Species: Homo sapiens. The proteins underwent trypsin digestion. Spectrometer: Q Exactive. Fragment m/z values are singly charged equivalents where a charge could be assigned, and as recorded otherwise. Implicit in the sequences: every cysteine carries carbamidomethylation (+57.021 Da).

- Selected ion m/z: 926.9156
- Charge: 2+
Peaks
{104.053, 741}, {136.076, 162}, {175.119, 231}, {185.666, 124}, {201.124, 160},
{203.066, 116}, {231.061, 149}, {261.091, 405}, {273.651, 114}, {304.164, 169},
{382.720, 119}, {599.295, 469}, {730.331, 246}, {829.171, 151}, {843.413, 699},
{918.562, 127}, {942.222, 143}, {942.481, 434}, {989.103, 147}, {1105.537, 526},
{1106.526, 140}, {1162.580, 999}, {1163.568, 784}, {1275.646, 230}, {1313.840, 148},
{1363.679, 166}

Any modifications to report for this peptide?
Modifications to report: none.

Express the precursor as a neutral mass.
With 1.00728 as the proton mass, (m/z − 1.00728) × 2 = 1851.817 Da.

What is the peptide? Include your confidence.
1. DDMESLGYVLMYFNR - 0.99

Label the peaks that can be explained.
y1 175.119, y4 599.295, y5 730.331, y6 843.413, y7 942.481, y8 1105.537, y9 1162.580, y10 1275.646, b2 231.061, a2 203.066, int(SL) 201.124, int(ME) 261.091, imm. M 104.053, imm. Y 136.076